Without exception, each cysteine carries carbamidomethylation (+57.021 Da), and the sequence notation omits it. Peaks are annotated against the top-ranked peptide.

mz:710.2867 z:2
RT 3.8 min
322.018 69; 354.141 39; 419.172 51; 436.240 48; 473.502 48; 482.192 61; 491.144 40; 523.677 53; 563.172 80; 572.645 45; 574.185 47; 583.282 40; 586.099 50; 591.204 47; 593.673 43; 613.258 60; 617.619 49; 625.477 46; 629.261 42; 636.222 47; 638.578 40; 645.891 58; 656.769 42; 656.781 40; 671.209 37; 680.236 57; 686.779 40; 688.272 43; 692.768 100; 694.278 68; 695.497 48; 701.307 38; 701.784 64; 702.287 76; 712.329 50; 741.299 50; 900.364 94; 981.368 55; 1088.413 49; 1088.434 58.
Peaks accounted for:
583.282	y5
900.364	y8 +SDD
1088.434	y10 +ST
613.258	y11 2+ +H
419.172	b4
701.784	p-NH3 2+
702.287	p-NH3 2+ iso1
Ranked matches: {"GHHSTSDDSSAYR": "likely, 70%"}

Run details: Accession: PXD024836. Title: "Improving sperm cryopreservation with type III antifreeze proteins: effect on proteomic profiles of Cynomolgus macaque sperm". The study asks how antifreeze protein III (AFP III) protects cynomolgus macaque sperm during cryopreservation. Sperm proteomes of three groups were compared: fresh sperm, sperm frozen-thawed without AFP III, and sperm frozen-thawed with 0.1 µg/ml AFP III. Sample conditions: organism: Macaca fascicularis; material: sperm. The proteins underwent trypsin digestion. Measurements were performed with timsTOF Pro as the instrument.